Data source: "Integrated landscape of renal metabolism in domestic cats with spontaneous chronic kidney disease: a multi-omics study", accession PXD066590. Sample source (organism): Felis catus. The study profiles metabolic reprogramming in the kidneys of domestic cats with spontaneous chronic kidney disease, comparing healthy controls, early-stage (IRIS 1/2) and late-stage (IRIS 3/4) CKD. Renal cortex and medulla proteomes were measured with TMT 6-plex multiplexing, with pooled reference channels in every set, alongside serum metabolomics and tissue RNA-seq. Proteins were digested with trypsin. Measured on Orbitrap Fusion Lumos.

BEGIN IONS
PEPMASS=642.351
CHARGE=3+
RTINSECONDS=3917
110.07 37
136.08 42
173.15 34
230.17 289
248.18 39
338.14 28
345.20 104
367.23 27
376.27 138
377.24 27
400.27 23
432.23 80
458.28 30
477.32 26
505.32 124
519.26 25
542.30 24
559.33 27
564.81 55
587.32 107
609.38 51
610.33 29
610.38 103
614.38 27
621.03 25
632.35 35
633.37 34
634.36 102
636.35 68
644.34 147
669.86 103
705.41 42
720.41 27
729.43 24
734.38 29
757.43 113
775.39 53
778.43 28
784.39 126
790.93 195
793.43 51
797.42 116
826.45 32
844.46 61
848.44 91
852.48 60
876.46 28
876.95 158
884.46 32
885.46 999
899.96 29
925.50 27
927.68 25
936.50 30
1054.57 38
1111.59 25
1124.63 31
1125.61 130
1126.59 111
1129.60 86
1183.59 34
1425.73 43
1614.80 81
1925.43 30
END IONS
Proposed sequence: (tmt)-DLEGLSQRYEEK(tmt)
Confidence: 99%
Mods: a TMT 6/10/11-plex tag on the N-terminus and a TMT 6/10/11-plex tag on K12 | Monoisotopic mass: 1924.0308 Da | Matched intensity: 41% | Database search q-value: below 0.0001 | Organism: Felis catus | Precursor neutral mass: 1924.031 Da
Peak assignments:
  376.27 y1
  505.32 y2
  634.36 y3
  797.42 y4
  669.86 y9^2+
  734.38 y10^2+
  790.93 y11^2+
  345.20 b1
  458.28 b2
  587.32 b3
  644.34 b4
  757.43 b5
  844.46 b6
  564.81 b8^2+
  775.39 b11^2+
  936.50 y5-NH3
  632.35 y8-H2O^2+
  826.45 b6-H2O
  1111.59 b8-NH3
  559.33 a3
  729.43 a5
  636.35 precursor-H2O^3+
  136.08 imm Y
  230.17 tag ion